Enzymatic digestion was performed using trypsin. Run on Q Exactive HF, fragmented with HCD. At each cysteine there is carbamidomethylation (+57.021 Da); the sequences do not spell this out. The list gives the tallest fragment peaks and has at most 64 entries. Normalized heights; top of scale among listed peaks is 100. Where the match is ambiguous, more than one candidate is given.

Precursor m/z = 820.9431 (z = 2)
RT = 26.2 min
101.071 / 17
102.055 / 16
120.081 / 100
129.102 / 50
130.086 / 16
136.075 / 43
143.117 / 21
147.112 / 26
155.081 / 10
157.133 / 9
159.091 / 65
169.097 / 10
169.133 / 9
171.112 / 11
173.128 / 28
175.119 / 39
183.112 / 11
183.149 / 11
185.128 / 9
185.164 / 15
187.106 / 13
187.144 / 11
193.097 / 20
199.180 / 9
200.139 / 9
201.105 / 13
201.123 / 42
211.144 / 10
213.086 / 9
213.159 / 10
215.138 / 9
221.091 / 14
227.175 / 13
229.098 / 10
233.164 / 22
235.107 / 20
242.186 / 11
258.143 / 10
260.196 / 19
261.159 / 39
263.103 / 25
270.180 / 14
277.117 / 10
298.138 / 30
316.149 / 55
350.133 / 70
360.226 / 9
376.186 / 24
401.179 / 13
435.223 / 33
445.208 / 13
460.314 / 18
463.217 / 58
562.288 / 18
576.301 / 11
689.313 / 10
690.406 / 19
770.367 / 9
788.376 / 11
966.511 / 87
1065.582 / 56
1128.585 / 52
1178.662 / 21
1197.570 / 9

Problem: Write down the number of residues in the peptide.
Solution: Its length is 14 residues.

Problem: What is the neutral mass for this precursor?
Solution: That works out to 1639.872 Da: (m/z − 1.00728) × 2.

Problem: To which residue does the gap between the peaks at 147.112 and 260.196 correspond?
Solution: Here the gap is 113.084, a match for leucine or isoleucine (L/I) with its residue mass of 113.084.

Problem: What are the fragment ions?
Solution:
* 147.112 = y1
* 260.196 = y2
* 460.314 = y4
* 690.406 = y6
* 966.511 = y8
* 1065.582 = y9
* 1178.662 = y10
* 201.123 = b2
* 316.149 = b3
* 463.217 = b4
* 576.301 = b5
* 129.102 = y1-H2O
* 130.086 = y1-NH3
* 242.186 = y2-H2O
* 183.112 = b2-H2O
* 298.138 = b3-H2O
* 445.208 = b4-H2O
* 173.128 = a2
* 435.223 = a4
* 185.164 = LV-CO internal
* 199.180 = II-CO internal
* 213.159 = LV internal
* 227.175 = II internal
* 233.164 = FL-CO internal
* 235.107 = DF-CO internal
* 261.159 = FL internal
* 263.103 = DF internal
* 277.117 = FE internal
* 350.133 = SDF internal
* 360.226 = FLV internal
* 376.186 = DFL internal
* 102.055 = Imm-E
* 120.081 = Imm-F

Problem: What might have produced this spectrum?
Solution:
* ISDFLVFETESIIK - confident

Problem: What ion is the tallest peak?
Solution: m/z 120.081, ion Imm-F, the immonium ion of phenylalanine.

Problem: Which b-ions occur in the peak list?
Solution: b2, b3, b4 and b5.

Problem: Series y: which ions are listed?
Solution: y1, y2, y4, y6, y8, y9 and y10.

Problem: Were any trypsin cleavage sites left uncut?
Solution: No.